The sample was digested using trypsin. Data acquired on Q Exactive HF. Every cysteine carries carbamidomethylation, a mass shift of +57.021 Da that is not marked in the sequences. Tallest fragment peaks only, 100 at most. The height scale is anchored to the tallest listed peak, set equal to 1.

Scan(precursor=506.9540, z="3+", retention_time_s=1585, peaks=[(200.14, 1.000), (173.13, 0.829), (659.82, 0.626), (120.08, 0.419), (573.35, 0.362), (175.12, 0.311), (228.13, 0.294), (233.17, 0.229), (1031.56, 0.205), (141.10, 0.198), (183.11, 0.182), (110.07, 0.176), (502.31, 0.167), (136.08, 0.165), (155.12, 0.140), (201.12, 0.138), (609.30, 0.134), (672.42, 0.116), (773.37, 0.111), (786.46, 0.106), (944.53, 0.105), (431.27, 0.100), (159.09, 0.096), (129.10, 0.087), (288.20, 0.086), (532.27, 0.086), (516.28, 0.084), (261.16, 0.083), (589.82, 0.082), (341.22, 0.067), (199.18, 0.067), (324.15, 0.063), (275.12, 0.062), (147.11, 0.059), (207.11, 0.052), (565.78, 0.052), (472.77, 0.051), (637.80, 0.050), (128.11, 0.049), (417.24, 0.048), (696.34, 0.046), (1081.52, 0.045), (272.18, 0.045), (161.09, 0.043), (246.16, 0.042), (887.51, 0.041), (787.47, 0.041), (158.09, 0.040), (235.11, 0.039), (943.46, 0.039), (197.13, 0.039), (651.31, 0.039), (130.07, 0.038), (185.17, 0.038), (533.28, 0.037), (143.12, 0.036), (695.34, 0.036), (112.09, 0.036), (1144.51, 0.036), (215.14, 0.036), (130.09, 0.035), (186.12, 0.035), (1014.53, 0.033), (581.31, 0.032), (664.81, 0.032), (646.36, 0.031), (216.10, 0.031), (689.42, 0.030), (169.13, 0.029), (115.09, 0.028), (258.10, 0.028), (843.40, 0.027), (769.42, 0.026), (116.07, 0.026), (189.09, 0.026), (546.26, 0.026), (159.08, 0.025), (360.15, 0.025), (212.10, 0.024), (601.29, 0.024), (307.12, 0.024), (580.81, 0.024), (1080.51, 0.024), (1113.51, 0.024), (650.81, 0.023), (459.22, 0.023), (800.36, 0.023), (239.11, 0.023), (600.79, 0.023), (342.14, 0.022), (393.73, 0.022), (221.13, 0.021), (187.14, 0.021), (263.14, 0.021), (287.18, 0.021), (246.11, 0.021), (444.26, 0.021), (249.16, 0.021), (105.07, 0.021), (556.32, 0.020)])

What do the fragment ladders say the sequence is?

The precursor's neutral mass is 1517.840 Da, given m/z 506.9540 and charge 3+.

From a start of water plus a proton (19.018), the y ions read from the C-terminal end:
y1 175.12: +156.10 = R
y2 246.16: +71.04 = A
y4 431.27: +185.11 = a mass that would fit G + K
y5 502.31: +71.04 = A
y6 573.35: +71.04 = A
y7 672.42: +99.07 = V
y8 786.46: +114.04 = N
y9 887.51: +101.05 = T
y10 944.53: +57.02 = G
y11 1031.56: +87.03 = S
From the end of the y ladder to the whole peptide (MH+): 487.29 = an open gap

b series read N-terminus first; origin at a proton (1.007):
b2 228.13: +227.12 = a mass that would fit A + R, or L/I + N, or Q + V
b3 341.22: +113.09 = L/I

The complement of y 1031.56 lies 147.07 from b 341.22: F

Combined: [227.12 Da]LFSGTNVAA[185.11 Da]AR. These steps give only the mass of each gap. Any L could be I.

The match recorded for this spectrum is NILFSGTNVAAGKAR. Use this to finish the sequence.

NI accounts for the 227.12 gap (calc. 227.127).
GK accounts for the 185.11 gap (calc. 185.116).
Whole peptide: calculated 1517.831 Da, measured 1517.840.

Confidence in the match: 99%
Peaks accounted for: 200.14 is a2, 120.08 is imm F, 573.35 is y6, 175.12 is y1, 228.13 is b2, 233.17 is internal LF-CO, 1031.56 is y11, 502.31 is y5, 672.42 is y7, 786.46 is y8, 944.53 is y10, 431.27 is y4, 516.28 is y11 2+, 261.16 is internal LF, 589.82 is y12 2+, 341.22 is b3, 207.11 is internal FS-CO, 472.77 is y10 2+, 246.16 is y2, 887.51 is y9, 158.09 is y1-NH3, 235.11 is internal FS, 112.09 is imm R-NH3, 186.12 is internal GK, 1014.53 is y11-NH3, 581.31 is y12-H2O 2+ iso1, 646.36 is y13 2+, 216.10 is internal TN, 159.08 is internal GT, 360.15 is internal SGTN, 580.81 is y12-H2O 2+, 393.73 is y8 2+, 287.18 is y6 2+, 246.11 is internal SGT, 444.26 is y9 2+, 556.32 is y6-NH3